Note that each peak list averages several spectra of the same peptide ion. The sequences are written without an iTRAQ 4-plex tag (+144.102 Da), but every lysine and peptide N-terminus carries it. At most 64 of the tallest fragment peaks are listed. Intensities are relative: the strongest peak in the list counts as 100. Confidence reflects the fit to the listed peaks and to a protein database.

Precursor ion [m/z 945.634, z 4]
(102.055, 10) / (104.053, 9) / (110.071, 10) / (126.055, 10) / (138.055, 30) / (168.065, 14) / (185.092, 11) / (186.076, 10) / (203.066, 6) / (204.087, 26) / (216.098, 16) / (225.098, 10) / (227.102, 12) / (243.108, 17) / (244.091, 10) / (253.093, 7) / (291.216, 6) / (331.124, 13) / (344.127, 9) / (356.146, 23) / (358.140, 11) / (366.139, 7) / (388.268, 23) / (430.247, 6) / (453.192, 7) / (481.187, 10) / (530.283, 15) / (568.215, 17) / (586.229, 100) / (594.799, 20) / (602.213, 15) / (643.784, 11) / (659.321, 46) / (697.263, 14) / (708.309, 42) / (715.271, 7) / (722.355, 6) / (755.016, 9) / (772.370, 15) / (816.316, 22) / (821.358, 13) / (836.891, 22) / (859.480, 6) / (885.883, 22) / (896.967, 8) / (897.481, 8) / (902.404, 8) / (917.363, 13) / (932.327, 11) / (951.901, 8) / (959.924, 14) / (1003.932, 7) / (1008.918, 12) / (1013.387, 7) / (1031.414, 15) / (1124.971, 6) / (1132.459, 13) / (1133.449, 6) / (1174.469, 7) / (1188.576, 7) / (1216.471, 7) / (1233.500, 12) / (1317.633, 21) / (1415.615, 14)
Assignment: AQKENS(+79.97)MEEPEEMDSQDAETTNTTEPMDHS
Match confidence: high, 99%
Modifications: phosphorylation on S6
Chemical formula: C141[13C]6H232N39[15N]2O67PS3
Organism: Mus musculus
Order not fixed by the main ion series: A1-N5, S6-E8, P10-E11, M13-D14, S15-E19, P26-M27, H29-S30
Peak annotations: 243.108 is y2+ | 358.140 is y3+ | 586.229 is y5+ | 715.271 is y6+ | 816.316 is y7+ | 917.363 is y8+ | 1031.414 is y9+ | 1132.459 is y10+ | 1233.500 is y11+ | 859.480 is b5+ | 430.247 is b5++ | 643.784 is b8++ | 1415.615 is b9+ | 708.309 is b9++ | 821.358 is b11++ | 885.883 is b12++ | 1008.918 is b14++ | 225.098 is y2-H2O+ | 568.215 is y5-H2O+ | 697.263 is y6-H2O+ | 1013.387 is y9-H2O+ | 1216.471 is y11-NH3+ | 1174.469 is y21-NH3++ | 530.283 is b7-H3PO4++ | 1188.576 is b8-H3PO4+ | 594.799 is b8-H3PO4++ | 1317.633 is b9-H3PO4+ | 659.321 is b9-H3PO4++ | 772.370 is b11-H3PO4++ | 836.891 is b12-H3PO4++ | 902.404 is b13-H3PO4++ | 959.924 is b14-H3PO4++ | 1124.971 is b17-H3PO4++ | 203.066 is int DS | 216.098 is int SQ | 227.102 is int EP | 244.091 is int EN | 253.093 is int DH | 331.124 is int DSQ | 344.127 is int PMD | 356.146 is int EEP | 481.187 is int PMDH | 602.213 is int PEEMD | 102.055 is E immonium | 104.053 is M immonium | 110.071 is H immonium | 1133.449 is y10+ iso1

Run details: Sample from Mus musculus. Frag. method: HCD.